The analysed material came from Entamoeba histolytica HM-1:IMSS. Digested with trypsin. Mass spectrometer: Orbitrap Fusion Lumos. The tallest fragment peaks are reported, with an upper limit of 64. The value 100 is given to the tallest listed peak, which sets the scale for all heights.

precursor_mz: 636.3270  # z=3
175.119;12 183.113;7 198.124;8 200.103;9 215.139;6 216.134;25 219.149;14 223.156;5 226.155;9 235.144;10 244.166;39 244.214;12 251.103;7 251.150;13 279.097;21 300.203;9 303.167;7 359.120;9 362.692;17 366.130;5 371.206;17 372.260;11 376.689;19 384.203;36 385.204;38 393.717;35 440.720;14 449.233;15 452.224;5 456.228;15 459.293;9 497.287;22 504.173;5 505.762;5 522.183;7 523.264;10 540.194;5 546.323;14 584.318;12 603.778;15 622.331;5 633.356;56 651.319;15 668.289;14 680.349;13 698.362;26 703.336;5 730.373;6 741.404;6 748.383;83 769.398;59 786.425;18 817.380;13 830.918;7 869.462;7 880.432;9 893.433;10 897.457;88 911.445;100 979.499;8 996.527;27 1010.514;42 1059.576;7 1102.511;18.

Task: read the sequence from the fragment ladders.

The precursor is at m/z 636.3270, its charge is 3+, and its neutral mass is 1905.959 Da.

From a start of water plus a proton (19.018), the y ions read from the C-terminal end:
y2 244.166: +225.148 = a gap consistent with K + P
y3 372.260: +128.094 = K
y4 459.293: +87.033 = S
y5 546.323: +87.030 = S
y6 633.356: +87.033 = S
y7 748.383: +115.027 = D
y8 911.445: +163.062 = Y
y9 1010.514: +99.069 = V
Gap between the last y ion and the whole peptide (MH+): 896.45 = a gap, not read here

The b ladder begins at 1.007 (a proton) and is read from the N-terminus:
b(n) 384.203: +383.196 = a gap, not read here
b(n) 497.287: +113.084 = L/I
b(n) 584.318: +87.031 = S
b(n) 698.362: +114.044 = N
b(n) 769.398: +71.036 = A
b(n) 897.457: +128.059 = Q
b(n) 996.527: +99.070 = V

Result: <383.196>LSNAQVYDSSSK<225.148>, incomplete where a mass is shown. Read L as L or I.

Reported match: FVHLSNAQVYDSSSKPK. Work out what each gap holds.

FVH weighs 383.196, for the gap of 383.196.
PK weighs 225.148, for the gap of 225.148.
The whole peptide comes to 1905.958 Da, against 1905.959 measured.

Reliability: 99%
Fragment ions: 198.124 [internal SK-H2O]; 200.103 [internal AQ]; 216.134 [internal SK]; 219.149 [a2]; 223.156 [internal HL-CO]; 226.155 [y2-H2O]; 244.166 [y2]; 251.103 [internal YD-CO]; 251.150 [internal HL]; 279.097 [internal YD]; 303.167 [internal SSK]; 366.130 [internal YDS]; 372.260 [y3]; 376.689 [b7-NH3^2]; 384.203 [b3]; 385.204 [b7^2]; 440.720 [b8-NH3^2]; 449.233 [b8^2]; 452.224 [internal HLSN]; 456.228 [y8^2]; 459.293 [y4]; 497.287 [b4]; 505.762 [y9^2]; 546.323 [y5]; 584.318 [b5]; 633.356 [y6]; 680.349 [b6-H2O]; 698.362 [b6]; 730.373 [y7-H2O]; 741.404 [a7]; 748.383 [y7]; 769.398 [b7]; 830.918 [y15^2]; 869.462 [a8]; 880.432 [b8-NH3]; 893.433 [y8-H2O]; 897.457 [b8]; 911.445 [y8]; 979.499 [b9-NH3]; 996.527 [b9]; 1010.514 [y9]